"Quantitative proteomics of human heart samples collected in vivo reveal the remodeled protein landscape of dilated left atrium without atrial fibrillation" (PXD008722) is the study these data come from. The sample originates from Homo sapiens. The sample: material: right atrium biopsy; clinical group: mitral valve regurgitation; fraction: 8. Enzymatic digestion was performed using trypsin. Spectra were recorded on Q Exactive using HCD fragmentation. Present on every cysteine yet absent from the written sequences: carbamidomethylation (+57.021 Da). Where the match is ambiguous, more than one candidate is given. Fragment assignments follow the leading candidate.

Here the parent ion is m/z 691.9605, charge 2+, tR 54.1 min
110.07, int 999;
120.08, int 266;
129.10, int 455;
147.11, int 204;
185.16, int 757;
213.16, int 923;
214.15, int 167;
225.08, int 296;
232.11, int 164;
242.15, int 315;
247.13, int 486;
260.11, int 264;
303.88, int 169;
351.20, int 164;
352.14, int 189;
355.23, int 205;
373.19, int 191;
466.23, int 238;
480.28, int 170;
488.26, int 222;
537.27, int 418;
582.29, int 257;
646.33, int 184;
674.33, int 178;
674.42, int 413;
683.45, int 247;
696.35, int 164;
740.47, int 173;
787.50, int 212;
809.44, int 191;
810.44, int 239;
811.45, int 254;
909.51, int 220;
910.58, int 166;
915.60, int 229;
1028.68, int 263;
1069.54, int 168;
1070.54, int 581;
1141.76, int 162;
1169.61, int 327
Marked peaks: 147.11 y1 +K, 674.42 y6, 787.50 y7 +L, 915.60 y8 +K, 1028.68 y9 +L, 1141.76 y10 +I, 242.15 b2 +QL, 355.23 b3 +I, 129.10 y1-H2O, 214.15 a2, 683.45 p-NH3 2+, 120.08 F immonium
Top candidate: QLILKLPVIFAK (secure)
Formula: C69H119N15O14 | Error: +0.3 ppm | Share of listed intensity explained: 26% | Bond coverage: 6 of 11 | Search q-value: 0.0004